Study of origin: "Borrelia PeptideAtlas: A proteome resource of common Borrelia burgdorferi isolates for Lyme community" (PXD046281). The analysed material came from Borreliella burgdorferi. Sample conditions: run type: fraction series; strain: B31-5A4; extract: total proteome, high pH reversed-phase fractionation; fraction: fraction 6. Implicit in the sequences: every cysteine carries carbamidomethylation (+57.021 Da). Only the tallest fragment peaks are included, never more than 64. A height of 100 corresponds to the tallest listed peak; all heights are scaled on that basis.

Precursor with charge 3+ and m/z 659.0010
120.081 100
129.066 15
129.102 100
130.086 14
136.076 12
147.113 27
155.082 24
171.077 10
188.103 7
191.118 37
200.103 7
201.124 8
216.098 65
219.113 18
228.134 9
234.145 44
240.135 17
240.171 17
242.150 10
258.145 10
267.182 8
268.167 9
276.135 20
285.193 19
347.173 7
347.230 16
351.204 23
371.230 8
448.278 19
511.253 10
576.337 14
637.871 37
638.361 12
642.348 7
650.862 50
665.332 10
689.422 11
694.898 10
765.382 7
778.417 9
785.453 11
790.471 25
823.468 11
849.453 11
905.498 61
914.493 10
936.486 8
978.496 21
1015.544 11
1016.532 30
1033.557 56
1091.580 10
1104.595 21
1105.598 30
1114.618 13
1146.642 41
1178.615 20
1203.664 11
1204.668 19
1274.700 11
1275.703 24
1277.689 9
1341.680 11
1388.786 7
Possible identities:
  FAGAVSTYSIEALM[+15.9949]QDKK: 0.99
Mods: oxidation on M14
Formula: C87H139N21O29S
Theoretical neutral mass: 1973.9768 Da
Cleavages seen: 12 of 17
Peaks accounted for:
y1 147.113
y5 665.332
y6 778.417
y7 849.453
y8 978.496
y9 1091.580
y10 1178.615
y11 1341.680
y13++ 765.382
b2 219.113
b3 276.135
b4 347.173
y1-H2O 129.102
y1-NH3 130.086
y7-CH4SO 785.453
y8-CH4SO 914.493
y10-CH4SO 1114.618
y11-CH4SO 1277.689
a2 191.118
int AGA 200.103
int GAV 228.134
int AVS-H2O 240.135
int AVS 258.145
immonium F 120.081
immonium Y 136.076